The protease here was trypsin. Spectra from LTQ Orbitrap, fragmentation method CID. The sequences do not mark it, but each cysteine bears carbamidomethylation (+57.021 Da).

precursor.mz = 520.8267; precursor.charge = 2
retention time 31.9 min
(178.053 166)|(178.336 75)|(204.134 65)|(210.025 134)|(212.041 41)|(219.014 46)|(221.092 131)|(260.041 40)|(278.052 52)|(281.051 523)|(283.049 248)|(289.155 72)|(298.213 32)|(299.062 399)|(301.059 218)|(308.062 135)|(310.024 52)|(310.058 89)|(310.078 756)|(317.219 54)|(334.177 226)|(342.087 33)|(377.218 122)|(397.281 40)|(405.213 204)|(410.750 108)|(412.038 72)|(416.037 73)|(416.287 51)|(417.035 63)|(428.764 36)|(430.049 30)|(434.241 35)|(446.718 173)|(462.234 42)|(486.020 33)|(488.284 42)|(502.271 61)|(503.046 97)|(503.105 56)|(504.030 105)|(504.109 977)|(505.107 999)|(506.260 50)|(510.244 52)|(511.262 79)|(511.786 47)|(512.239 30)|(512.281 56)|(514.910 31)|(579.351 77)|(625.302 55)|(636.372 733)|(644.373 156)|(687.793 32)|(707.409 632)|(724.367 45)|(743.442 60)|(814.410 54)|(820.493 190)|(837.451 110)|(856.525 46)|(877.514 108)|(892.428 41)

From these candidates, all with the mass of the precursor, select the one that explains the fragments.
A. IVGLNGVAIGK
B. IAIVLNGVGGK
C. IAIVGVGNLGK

Answer: C

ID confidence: 99%
What each peak is:
204.134  y2+
317.219  y3+
488.284  y5+
644.373  y7+
743.442  y8+
856.525  y9+
428.764  y9++
298.213  b3+
397.281  b4+
707.409  b8-NH3+
820.493  b9-NH3+
877.514  b10-NH3+